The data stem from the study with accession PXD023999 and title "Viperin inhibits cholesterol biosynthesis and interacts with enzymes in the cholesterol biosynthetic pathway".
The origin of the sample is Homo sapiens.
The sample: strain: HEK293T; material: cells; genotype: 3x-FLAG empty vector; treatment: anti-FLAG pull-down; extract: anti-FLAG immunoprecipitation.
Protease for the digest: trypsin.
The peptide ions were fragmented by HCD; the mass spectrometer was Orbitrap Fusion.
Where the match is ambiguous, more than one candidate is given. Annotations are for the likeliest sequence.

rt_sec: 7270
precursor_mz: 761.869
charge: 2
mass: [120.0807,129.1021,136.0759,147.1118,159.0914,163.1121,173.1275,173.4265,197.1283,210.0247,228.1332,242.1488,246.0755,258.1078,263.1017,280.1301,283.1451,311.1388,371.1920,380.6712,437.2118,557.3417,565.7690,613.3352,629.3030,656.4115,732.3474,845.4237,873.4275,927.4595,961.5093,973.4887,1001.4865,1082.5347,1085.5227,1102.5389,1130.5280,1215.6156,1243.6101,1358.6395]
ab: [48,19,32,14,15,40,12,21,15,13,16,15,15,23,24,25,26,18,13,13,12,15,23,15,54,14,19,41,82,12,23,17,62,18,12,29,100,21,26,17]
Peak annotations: 280.1301 -> y2, 629.3030 -> b6, 380.6712 -> b7++, 873.4275 -> b8, 1001.4865 -> b9, 1130.5280 -> b10, 565.7690 -> b10++, 1243.6101 -> b11, 263.1017 -> y2-NH3, 973.4887 -> a9, 1102.5389 -> a10, 1215.6156 -> a11, 228.1332 -> int. LN, 242.1488 -> int. LQ, 258.1078 -> int. QE, 371.1920 -> int. LQE, 120.0807 -> imm. F
Peptide call: RNSEAAMLQELNF [near certain]
Mods: none
Chemical formula: C64H103N19O22S
Bonds covered: 6 of 12
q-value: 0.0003
Neutral mass: 1521.723 Da
Specificity: one end was not made by the enzyme
Residues whose order the peaks leave open: R1-A6, N12-F13